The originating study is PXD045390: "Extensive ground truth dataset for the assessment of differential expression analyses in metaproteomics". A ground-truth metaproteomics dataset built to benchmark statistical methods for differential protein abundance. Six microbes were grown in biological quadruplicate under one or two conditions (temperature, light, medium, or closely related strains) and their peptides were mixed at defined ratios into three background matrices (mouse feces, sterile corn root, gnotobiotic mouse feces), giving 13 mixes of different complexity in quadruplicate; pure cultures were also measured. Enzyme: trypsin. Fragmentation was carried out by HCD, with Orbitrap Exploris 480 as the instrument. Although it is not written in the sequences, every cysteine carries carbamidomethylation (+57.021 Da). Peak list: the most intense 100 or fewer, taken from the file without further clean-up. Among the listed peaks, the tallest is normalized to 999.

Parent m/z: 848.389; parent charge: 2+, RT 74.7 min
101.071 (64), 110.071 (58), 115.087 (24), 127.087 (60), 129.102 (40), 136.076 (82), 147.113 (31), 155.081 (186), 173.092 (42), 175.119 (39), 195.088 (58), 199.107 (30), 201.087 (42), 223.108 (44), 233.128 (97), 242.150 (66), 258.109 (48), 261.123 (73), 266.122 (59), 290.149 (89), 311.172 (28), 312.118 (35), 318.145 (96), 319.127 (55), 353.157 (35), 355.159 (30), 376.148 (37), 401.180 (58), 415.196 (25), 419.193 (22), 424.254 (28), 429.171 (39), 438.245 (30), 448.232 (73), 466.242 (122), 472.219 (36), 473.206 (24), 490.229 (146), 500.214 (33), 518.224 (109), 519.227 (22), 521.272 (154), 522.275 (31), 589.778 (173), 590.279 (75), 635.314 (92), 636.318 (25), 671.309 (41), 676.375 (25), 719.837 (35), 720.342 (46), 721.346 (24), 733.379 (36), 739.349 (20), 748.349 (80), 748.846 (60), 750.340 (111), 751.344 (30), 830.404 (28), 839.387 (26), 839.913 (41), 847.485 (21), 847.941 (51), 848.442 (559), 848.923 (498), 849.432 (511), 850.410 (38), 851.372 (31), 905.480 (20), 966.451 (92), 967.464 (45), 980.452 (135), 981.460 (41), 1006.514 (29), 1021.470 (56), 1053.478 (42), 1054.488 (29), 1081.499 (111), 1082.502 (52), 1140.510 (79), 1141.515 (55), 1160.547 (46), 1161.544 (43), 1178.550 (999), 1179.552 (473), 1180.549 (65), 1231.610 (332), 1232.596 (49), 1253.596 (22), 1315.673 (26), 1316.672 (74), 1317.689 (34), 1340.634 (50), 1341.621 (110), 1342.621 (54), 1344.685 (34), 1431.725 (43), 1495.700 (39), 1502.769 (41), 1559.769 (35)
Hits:
  AEGPYPTMVDNPGGYK [high]
Mods: none
Elemental formula: C75H110N18O25S
Theoretical neutral mass: 1694.7610 Da
Matched intensity: 51%
Neutral mass: 1694.763 Da
What each peak is: 127.087 = int(GP-CO), 129.102 = y1-H2O, 136.076 = immonium Y, 147.113 = y1, 155.081 = int(GP), 173.092 = a2, 199.107 = int(PT), 201.087 = b2, 233.128 = int(PY-CO), 258.109 = b3, 261.123 = int(PY), 318.145 = int(GPY), 355.159 = b4, 415.196 = int(GPYP), 490.229 = a5, 500.214 = b5-H2O, 518.224 = b5, 519.227 = b5 iso1, 521.272 = y5, 522.275 = y5 iso1, 589.778 = y11^2+, 590.279 = y11^2+ iso1, 635.314 = y6, 636.318 = y6 iso1, 671.309 = y12^2+, 719.837 = y13^2+, 720.342 = y13^2+ iso1, 739.349 = y14-H2O^2+, 748.349 = y14^2+, 748.846 = y14^2+ iso1, 750.340 = y7, 751.344 = y7 iso1, 839.387 = p-H2O^2+, 980.452 = y9, 981.460 = y9 iso1, 1081.499 = y10, 1082.502 = y10 iso1, 1160.547 = y11-H2O, 1161.544 = y11-H2O iso1, 1178.550 = y11, 1179.552 = y11 iso1, 1180.549 = y11 iso2, 1341.621 = y12, 1342.621 = y12 iso1, 1495.700 = y14